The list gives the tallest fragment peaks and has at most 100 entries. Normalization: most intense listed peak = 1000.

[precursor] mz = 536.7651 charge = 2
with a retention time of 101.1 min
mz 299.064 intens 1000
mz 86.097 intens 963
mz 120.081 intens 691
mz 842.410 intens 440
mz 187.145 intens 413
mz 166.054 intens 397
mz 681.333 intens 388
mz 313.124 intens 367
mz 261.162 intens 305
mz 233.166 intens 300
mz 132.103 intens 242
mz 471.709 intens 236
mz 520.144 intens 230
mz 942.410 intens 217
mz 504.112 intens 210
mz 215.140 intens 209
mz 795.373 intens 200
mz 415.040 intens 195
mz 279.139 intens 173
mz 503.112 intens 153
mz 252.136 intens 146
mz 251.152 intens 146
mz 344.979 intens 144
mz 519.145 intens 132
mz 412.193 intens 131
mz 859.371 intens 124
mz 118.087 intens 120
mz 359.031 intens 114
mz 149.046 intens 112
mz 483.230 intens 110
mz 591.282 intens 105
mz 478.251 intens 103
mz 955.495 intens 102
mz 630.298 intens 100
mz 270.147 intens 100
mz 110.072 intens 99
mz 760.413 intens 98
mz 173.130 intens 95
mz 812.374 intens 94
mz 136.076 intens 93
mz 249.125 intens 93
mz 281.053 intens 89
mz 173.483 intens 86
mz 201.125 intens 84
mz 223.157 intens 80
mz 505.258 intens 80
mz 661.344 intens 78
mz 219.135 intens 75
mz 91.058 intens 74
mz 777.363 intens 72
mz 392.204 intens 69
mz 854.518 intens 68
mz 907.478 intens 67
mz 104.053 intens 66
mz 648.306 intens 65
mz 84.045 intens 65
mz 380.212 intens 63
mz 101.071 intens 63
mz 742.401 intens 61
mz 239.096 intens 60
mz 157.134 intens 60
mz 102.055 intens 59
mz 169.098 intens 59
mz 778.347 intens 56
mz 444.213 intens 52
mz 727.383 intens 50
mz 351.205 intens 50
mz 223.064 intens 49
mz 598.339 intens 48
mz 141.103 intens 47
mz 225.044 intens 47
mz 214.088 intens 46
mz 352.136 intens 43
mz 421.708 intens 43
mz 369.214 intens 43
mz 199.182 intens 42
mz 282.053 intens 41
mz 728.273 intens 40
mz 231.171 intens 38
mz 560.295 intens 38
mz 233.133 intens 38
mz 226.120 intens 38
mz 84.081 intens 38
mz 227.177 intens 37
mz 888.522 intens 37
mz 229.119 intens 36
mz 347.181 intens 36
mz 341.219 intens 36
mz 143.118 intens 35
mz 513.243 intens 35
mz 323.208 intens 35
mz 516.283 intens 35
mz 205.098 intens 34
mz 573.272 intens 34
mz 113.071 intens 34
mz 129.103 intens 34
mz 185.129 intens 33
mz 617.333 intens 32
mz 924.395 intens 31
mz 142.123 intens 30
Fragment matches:
86.10	imm L/I
120.08	imm F
166.05	y1
681.33	y6
313.12	y2
261.16	b2
233.17	a2
252.14	PAT-H2O internal
412.19	y3
270.15	PAT internal
760.41	b7
812.37	y7
249.13	y2-CH4SO
661.34	b6
392.20	b3
907.48	b8
104.05	imm M
742.40	b7-H2O
102.06	y1-CH4SO
369.21	PATV internal
560.30	b5
513.24	y4
516.28	PATVF internal
617.33	y6-CH4SO
Top hit: FLMPATVFM[+15.9949]
P(correct): 99%
Also possible: none found
Mods: oxidation on M9 | Elemental formula: C51H77N9O12S2 | Calculated monoisotopic mass: 1071.5133 Da | Bonds covered: 6 of 8 | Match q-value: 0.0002 | Protein: Transmembrane protein 33 (TMEM33, P57088) | Protein's organism: Homo sapiens | Observed mass: 1071.516 Da
Probably co-isolated: TLNDFGFM[+15.9949]I/2 at m/z 537.25, with y1 132.10, b2 215.14, y2 279.14, b4 444.21, y4 483.23, b5 591.28, y5 630.30, b6 648.31, b7 795.37, y7 859.37, b8 942.41

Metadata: The sample analysed here came from Homo sapiens. Recorded for this sample: run type: fraction series; strain: SK-N-MC expressing HLA-A*02:01; material: cells; health: Ewing sarcoma; treatment: interferon gamma; dose: 100 IU/mL; time: 24 h; extract: HLA class I peptides (bb7.2 immunoprecipitation); fraction: 1. No protease was added before measurement. Fragment spectra were generated by HCD and measured on Orbitrap Fusion.